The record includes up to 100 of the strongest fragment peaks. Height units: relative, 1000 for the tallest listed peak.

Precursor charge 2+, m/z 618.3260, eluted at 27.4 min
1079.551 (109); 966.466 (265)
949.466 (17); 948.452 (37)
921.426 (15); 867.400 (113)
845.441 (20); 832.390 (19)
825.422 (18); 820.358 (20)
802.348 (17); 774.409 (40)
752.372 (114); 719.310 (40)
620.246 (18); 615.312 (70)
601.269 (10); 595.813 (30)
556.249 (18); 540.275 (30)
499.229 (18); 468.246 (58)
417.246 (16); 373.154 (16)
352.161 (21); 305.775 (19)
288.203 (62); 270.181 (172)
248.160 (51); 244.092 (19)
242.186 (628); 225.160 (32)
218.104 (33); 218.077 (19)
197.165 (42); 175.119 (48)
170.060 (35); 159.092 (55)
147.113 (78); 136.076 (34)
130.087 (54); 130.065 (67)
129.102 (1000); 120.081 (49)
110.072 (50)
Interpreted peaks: y1 = 147.11; y2 = 248.16; y4 = 468.25; y5 = 615.31; y6 = 752.37; y7 = 867.40; y8 = 966.47; y9 = 1079.55; y9²⁺ = 540.28; b2 = 270.18; b7 = 825.42; y1-NH3 = 130.09; y8-H2O = 948.45; a1 = 129.10; a2 = 242.19; int. VDH = 352.16; int. VDHF = 499.23; immonium H = 110.07; immonium F = 120.08; immonium Y = 136.08
Ranking:
* (cam)-VLVDHFGYTK	85%
Mods: carbamidomethylation on the N-terminus | Backbone bonds with an ion: 9 of 9 | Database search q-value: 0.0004 | Protein's organism: Homo sapiens

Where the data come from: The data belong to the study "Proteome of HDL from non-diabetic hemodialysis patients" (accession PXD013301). Source organism: Homo sapiens. Experimental condition: material: HDL from plasma; clinical group: hemodialysis, non-diabetic. Protein digestion was performed with trypsin. Acquisition was done on Q Exactive.